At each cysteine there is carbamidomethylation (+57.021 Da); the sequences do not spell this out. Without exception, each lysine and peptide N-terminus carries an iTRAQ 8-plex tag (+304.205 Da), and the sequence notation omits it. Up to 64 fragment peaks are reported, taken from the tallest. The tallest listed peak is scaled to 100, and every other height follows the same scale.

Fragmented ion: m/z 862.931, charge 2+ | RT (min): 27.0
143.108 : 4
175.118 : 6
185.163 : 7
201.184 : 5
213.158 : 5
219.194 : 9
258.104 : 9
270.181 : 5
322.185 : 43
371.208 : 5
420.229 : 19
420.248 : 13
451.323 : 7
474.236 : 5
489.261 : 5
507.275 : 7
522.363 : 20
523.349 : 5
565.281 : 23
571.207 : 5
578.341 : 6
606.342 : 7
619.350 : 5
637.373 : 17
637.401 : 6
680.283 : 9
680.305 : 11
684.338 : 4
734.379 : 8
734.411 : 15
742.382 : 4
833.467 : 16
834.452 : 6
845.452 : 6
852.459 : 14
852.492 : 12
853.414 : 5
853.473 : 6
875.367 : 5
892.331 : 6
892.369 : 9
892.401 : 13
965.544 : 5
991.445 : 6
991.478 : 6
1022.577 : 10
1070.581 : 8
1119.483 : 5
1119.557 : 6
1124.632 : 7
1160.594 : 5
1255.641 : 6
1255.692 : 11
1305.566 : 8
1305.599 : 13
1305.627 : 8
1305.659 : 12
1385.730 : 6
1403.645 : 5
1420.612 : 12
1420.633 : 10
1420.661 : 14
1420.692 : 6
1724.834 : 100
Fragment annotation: 175.118 -> y1, 322.185 -> y2, 565.281 -> y4, 680.305 -> y5, 892.369 -> y7, 991.445 -> y8, 1305.599 -> y11, 507.275 -> b2, 606.342 -> b3, 734.411 -> b4, 833.467 -> b5, 1160.594 -> b8, 1403.645 -> b10, 875.367 -> y7-NH3, 489.261 -> b2-H2O, 578.341 -> a3, 1724.834 -> p
Proposed peptide: DSVQVPDDQDFR - 99%
Mods: only the fixed ones | Chemical formula: C66[13C]7H113N20[15N]O27 | Intensity explained: 42% | Organism: Felis catus | Precursor neutral mass: 1723.847 Da | Residues the ladder does not order: P6-D7, Q9-D10

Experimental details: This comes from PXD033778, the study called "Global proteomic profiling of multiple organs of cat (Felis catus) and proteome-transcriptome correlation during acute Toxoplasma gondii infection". Organism: Felis catus. Sample details: time: 7 days post-infection. Enzyme used for proteolysis: trypsin. Instrument of acquisition: TripleTOF 5600.